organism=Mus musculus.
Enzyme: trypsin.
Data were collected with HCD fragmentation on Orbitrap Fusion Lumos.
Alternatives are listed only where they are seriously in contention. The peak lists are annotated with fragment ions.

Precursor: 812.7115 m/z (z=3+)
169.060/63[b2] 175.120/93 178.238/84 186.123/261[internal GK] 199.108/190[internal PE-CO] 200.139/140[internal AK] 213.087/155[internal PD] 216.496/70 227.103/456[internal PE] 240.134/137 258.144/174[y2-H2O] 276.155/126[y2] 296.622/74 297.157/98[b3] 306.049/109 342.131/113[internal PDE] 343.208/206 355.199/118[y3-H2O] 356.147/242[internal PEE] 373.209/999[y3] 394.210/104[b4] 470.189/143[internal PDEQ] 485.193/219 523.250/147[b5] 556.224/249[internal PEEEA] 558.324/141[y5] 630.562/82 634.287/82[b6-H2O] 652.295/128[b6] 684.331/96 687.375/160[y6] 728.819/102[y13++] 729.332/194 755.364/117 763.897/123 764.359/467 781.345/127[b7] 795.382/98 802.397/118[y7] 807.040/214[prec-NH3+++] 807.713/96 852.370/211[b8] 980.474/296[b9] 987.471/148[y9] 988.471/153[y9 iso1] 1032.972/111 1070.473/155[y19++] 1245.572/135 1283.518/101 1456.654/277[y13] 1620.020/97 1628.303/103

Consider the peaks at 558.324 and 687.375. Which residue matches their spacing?
Spacing 129.051 -> glutamate (E), residue mass 129.043.

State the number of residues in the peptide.
22 residues in total.

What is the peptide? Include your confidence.
1. [Gln->pyro-Glu]-QGKPEEEAKPDEQGQDEGKPEK (prob. 99%)

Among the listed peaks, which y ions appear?
y2, y3, y5, y6, y7, y9, y13 and y19.

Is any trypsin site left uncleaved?
Missed sites: 0.

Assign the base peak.
Identity of m/z 373.209: y3 - the last 3 residues (PEK), charge 1+.